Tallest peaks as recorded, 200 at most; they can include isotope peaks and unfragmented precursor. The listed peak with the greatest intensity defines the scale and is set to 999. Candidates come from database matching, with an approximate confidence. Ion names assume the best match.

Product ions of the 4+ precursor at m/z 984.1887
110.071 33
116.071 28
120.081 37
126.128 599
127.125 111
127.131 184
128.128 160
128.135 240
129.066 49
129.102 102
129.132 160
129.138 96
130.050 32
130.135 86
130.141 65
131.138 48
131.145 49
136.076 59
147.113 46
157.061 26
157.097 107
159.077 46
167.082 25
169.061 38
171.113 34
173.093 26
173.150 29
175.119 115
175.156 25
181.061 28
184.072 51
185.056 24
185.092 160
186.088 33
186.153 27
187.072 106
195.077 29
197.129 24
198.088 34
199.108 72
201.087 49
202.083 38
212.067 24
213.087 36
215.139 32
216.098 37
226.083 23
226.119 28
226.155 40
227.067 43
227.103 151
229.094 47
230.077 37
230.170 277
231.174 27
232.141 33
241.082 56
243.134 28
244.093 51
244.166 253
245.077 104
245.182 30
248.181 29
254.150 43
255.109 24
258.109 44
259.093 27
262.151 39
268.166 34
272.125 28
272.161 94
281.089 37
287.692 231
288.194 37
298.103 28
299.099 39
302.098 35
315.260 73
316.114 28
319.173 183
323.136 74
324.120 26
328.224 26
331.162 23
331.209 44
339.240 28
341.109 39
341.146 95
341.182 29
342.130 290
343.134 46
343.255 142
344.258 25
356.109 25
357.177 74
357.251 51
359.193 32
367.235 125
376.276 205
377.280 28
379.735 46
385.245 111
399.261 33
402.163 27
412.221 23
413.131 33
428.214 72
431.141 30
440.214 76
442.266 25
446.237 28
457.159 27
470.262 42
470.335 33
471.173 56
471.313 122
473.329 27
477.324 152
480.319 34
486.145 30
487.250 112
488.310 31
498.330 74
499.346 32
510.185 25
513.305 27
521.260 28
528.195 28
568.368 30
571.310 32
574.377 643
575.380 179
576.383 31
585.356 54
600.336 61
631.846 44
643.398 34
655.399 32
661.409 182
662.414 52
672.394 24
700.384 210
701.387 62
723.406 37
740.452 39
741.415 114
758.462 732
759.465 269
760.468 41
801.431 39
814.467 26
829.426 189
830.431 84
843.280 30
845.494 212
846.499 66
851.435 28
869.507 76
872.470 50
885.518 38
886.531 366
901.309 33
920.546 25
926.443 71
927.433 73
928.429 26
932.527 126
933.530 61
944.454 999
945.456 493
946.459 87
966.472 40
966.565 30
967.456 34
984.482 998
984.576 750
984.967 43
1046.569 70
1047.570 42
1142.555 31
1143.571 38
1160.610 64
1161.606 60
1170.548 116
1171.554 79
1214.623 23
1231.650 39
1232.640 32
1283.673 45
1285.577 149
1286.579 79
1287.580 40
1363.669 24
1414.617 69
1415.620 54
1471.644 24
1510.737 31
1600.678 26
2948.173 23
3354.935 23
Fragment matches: 126.128 reporter, 127.125 reporter, 127.131 reporter, 128.128 reporter, 128.135 reporter, 129.066 internal GA, 129.132 reporter, 129.138 reporter, 130.135 reporter, 130.141 reporter, 131.138 reporter, 131.145 reporter, 157.097 internal SP-CO, 159.077 internal EG-CO, 167.082 internal SP-H2O, 169.061 internal EG-H2O, 171.113 internal PT-CO, 173.093 internal AE-CO, 184.072 internal NS-H2O, 185.092 internal SP, 186.088 internal AN, 187.072 internal EG, 198.088 internal SGA-H2O, 199.108 internal PT, 201.087 internal AE, 202.083 internal NS, 213.087 internal DP, 215.139 internal EL-CO, 216.098 internal SGA, 227.067 internal DE-H2O, 227.103 internal PE, 229.094 internal NN, 230.077 internal ND, 230.170 intact tag, 231.174 intact tag M+1, 241.082 internal EE-H2O, 243.134 internal EL, 245.077 internal DE, 258.109 internal GAE, 259.093 internal EE, 272.125 internal SSP, 287.692 y3 2+, 288.194 y3 2+ M+1, 298.103 internal EGE-H2O, 302.098 internal DEG, 315.260 a1, 316.114 internal EGE, 324.120 internal EDP-H2O, 331.209 y4 2+, 342.130 internal EDP, 343.134 internal EDP M+1, 343.255 b1, 344.258 b1 M+1, 376.276 y1, 377.280 y1 M+1, 379.735 y5 2+, 428.214 internal ELAN, 431.141 internal EDEG, 457.159 internal DEDP, 471.173 internal EDPE, 471.313 b2, 477.324 y2, 528.195 internal PEDEG, 574.377 y3, 575.380 y3 M+1, 576.383 y3 M+2, 585.356 b3, 643.398 y4-H2O, 661.409 y4, 662.414 y4 M+1, 700.384 b4, 701.387 b4 M+1, 740.452 y5-H2O, 758.462 y5, 759.465 y5 M+1, 760.468 y5 M+2, 801.431 a5, 829.426 b5, 830.431 b5 M+1, 845.494 y6, 846.499 y6 M+1, 926.443 b6-H2O, 927.433 b6-NH3, 928.429 b6-NH3 M+1, 932.527 y7, 933.530 y7 M+1, 944.454 b6, 945.456 b6 M+1, 946.459 b6 M+2, 1046.569 y8, 1047.570 y8 M+1, 1142.555 a8, 1160.610 y9, 1161.606 y9 M+1, 1170.548 b8, 1171.554 b8 M+1, 1214.623 y10-NH3, 1231.650 y10, 1285.577 b9, 1286.579 b9 M+1, 1287.580 b9 M+2, 1414.617 b10, 1415.620 b10 M+1, 1471.644 b11, 1600.678 b12
Candidate sequences:
- [+229.1629]-IQNDEDPEDEGEEDGDGDGSGAELANNSSPSPTK[+229.1629] (confidence 99%)
Modifications: a TMT 6/10/11-plex tag on the N-terminus and a TMT 6/10/11-plex tag on K34
Molecular formula: C152[13C]8H247N41[15N]2O72
Theoretical neutral mass: 3932.7197 Da
Mass error: +1.5 ppm
Explained intensity: 64%
Backbone bonds with an ion: 21 of 33
Protein match: Chromosomal protein D1 (D1, P22058)
Neutral mass: 3932.726 Da
Order not fixed by the main ion series: P7-E8, E13-L24

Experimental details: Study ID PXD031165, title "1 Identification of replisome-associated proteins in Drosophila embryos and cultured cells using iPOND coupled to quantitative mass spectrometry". The sample derives from Drosophila melanogaster. Sample details: extract: iPOND streptavidin pull-down of EdU-labelled nascent chromatin; multiplexed conditions: EdU pulse and thymidine chase replicates. Digestion: trypsin. These are HCD spectra.